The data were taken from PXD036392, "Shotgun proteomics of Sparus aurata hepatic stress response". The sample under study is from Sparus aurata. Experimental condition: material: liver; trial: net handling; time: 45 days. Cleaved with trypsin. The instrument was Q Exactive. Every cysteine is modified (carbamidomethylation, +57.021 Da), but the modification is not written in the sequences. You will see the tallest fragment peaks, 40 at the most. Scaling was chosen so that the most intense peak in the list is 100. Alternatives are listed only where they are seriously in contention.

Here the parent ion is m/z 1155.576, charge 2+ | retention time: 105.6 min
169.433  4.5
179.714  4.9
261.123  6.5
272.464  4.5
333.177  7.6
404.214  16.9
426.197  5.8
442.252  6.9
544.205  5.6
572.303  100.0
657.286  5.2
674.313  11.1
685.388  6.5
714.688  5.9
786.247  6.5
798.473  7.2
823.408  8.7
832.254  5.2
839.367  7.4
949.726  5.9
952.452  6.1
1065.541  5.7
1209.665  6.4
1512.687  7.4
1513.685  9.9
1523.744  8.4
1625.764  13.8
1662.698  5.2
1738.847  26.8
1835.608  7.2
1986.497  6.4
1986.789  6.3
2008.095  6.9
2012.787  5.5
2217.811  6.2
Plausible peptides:
* PYEGNILEADCHILIPAAGEK | high
Modified residues: only the fixed ones
Formula: C102H160N26O33S
Theoretical neutral mass: 2309.1362 Da
Explained intensity: 66%
Cleavages seen: 8 of 20
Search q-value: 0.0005
Order not fixed by the main ion series: P1-Y2, E3-I6, E8-I13, P16-A17, G19-K21
Annotated peaks: 261.123 is b2; 333.177 is y3; 404.214 is y4; 426.197 is PAAGE internal; 544.205 is b5-NH3; 572.303 is y6; 657.286 is b6-NH3; 674.313 is b6; 685.388 is y7; 798.473 is y8; 1512.687 is b13; 1513.685 is b13 isotope; 1523.744 is y14; 1625.764 is b14; 1738.847 is b15